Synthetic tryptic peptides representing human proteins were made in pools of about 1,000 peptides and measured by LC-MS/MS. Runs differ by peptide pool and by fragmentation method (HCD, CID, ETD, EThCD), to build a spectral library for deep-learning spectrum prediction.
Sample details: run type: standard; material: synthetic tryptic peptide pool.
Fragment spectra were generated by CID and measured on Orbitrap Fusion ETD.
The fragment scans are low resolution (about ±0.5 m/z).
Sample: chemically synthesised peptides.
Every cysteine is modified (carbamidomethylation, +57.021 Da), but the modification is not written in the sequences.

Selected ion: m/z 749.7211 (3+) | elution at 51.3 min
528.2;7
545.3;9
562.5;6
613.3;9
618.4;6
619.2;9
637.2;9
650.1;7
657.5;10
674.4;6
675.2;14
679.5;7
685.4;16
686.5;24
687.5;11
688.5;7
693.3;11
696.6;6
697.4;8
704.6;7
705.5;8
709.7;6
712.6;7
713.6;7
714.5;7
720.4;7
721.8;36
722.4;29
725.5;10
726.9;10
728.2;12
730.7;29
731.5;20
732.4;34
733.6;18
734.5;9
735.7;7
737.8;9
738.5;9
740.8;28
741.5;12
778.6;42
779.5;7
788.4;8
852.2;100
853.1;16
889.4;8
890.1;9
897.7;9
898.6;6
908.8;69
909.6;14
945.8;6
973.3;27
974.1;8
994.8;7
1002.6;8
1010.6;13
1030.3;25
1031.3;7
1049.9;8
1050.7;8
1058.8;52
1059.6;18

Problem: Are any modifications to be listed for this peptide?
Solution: No, none.

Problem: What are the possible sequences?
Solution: MGNELFLAFTTSHLPLAEQK, probability 99%

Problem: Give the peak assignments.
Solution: 528.2: b5-NH3, 545.3: b5, 613.3: b11²⁺ or y11²⁺, 674.4: b6-H2O, 675.2: b6-NH3, 685.4: y6, 686.5: y12²⁺, 721.8: y13²⁺, 725.5: b13²⁺, 778.6: y14²⁺, 788.4: b7-NH3, 852.2: y15²⁺, 908.8: y16²⁺, 973.3: y17²⁺, 1030.3: y18²⁺, 1058.8: y19²⁺

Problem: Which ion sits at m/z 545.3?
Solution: You are looking at b5 at m/z 545.3, which corresponds to the first 5 residues (MGNEL), charge 1+.

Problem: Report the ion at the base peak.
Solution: The peak at m/z 852.2 belongs to y15²⁺, i.e. the last 15 residues (FLAFTTSHLPLAEQK), charge 2+.

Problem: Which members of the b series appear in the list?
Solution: b5 and b13.